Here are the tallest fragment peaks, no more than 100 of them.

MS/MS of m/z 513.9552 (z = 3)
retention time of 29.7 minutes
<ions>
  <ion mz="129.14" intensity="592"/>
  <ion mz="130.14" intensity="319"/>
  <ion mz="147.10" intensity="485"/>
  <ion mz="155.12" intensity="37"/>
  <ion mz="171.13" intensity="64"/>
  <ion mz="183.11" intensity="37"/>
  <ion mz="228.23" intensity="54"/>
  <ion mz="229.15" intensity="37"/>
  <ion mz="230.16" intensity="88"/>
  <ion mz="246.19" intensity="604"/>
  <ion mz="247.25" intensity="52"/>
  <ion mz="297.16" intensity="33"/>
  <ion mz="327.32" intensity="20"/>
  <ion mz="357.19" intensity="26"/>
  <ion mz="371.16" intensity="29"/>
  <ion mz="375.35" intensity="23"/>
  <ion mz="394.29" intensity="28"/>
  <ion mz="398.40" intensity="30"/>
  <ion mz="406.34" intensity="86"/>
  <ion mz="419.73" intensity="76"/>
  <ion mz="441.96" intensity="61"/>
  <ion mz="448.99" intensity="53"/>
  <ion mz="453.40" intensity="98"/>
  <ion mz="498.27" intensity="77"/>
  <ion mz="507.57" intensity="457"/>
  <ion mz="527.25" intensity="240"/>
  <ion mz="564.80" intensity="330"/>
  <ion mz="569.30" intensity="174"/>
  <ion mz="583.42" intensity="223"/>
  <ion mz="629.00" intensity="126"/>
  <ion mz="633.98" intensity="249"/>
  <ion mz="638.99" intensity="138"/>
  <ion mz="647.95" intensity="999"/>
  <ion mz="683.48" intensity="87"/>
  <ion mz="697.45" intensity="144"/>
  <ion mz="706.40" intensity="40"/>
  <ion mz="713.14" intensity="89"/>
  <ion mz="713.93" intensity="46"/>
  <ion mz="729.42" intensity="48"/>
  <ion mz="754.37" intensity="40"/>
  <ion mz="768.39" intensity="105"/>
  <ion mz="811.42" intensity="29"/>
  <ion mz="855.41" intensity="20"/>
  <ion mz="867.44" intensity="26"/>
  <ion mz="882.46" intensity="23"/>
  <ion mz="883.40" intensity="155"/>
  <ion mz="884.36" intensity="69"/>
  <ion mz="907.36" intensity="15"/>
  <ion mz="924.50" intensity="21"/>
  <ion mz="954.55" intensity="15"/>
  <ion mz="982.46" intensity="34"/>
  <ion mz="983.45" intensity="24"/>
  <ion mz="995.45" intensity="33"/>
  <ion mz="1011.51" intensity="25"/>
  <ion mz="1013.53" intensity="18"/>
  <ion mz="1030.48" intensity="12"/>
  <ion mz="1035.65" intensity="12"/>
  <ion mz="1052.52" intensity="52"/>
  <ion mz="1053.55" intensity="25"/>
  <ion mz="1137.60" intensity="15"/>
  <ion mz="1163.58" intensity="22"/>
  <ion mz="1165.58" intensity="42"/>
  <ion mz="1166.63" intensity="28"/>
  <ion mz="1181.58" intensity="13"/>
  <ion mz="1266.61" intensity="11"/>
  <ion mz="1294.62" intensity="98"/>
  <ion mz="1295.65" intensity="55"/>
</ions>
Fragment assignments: 129.14 y1-H2O+, 147.10 y1+, 155.12 a2+, 183.11 b2+, 228.23 y2-H2O+, 246.19 y2+, 357.19 y3-H2O+, 375.35 y3+, 394.29 b4-H2O+, 406.34 b8++, 419.73 y12+++, 453.40 y13+++, 507.57 y10++, 564.80 y11++, 583.42 b12++, 629.00 y12++, 638.99 b13-H2O++, 647.95 b13++, 697.45 b14++, 729.42 y7+, 811.42 b8+, 924.50 b9+, 995.45 b10+, 1013.53 y10+, 1052.52 b11+, 1053.55 b11+ M+1, 1165.58 b12+, 1166.63 b12+ M+1, 1294.62 b13+, 1295.65 b13+ M+1
Proposed peptide: [-17.0265]-QATKDAGRIAGLEVK, probability 99%
Modified residues: cyclisation to pyroglutamate on the N-terminus
Neutral mass: 1538.844 Da
Order not shown by the fragments: Q1-A2, A6-R8

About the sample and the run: Digested with trypsin. Precursors were fragmented using HCD; instrument: Orbitrap Fusion. Expect fragment mass errors of up to 0.5 m/z.